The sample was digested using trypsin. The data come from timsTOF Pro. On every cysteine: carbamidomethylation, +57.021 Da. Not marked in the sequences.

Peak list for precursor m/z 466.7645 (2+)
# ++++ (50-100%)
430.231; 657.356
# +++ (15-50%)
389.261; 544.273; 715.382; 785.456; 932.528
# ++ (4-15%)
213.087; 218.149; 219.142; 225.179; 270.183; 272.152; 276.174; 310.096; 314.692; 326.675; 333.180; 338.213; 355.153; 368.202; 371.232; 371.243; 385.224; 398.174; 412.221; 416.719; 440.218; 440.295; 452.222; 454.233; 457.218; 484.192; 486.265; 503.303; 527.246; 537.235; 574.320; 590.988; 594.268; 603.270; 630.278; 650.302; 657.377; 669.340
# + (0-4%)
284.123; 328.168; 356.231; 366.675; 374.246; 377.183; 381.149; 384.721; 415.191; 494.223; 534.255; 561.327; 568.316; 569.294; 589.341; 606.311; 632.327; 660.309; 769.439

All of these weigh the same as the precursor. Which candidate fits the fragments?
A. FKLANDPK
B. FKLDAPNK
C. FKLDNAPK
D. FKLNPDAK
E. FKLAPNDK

D, namely FKLNPDAK. b and y ions matched to peaks: 5 for A, 5 for B, 5 for C, 10 for D and 5 for E.

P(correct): 0.99
Peak labels: y2 (218.149) | y3 (333.180) | y4 (430.231) | y5 (544.273) | y6 (657.356) | y7 (785.456) | b2 (276.174) | b3 (389.261) | b4 (503.303) | b6 (715.382) | y4-18 (412.221) | y5-17 (527.246) | y7-17^2 (384.721) | b3-18 (371.243) | b4-17 (486.265) | parent (932.528) | internal PD (213.087) | internal KLN (356.231) | internal LNPD (440.218)